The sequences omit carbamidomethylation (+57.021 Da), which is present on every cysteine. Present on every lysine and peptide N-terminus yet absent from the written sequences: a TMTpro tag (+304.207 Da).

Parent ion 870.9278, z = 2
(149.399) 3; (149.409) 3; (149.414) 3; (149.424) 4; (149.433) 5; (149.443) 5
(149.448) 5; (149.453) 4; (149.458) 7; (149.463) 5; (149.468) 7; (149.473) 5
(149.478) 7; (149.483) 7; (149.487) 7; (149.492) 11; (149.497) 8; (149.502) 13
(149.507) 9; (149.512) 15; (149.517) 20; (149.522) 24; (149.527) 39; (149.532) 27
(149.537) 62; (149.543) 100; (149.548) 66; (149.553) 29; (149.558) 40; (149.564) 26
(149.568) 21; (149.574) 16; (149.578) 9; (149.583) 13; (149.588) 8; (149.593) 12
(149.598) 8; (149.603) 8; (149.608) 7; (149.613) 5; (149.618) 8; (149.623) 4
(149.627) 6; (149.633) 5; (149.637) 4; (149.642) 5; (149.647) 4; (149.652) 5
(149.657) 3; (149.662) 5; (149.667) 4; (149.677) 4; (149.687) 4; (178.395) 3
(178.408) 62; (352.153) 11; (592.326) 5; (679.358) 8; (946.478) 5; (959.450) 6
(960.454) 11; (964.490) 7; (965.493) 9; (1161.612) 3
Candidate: SAESPTSPVTSETGS
Certainty: possible
Other possibilities: none in contention
Neutral mass: 1739.841 Da
Fragment matches: [(592.326, "b3"), (679.358, "b4"), (946.478, "b7-H2O"), (964.490, "b7")]

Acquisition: The specimen is from Homo sapiens. Experimental condition: strain: HCT116; material: cell lysate; extract: soluble fraction after 48-58 °C heat gradient; multiplexed treatments: water control, O-acetyl-ADP-ribose, ADP-ribose, nicotinamide, NAD, AMP (1 mM each). Digestion protease: trypsin. MS2 spectra: HCD, acquired on Orbitrap Fusion Lumos.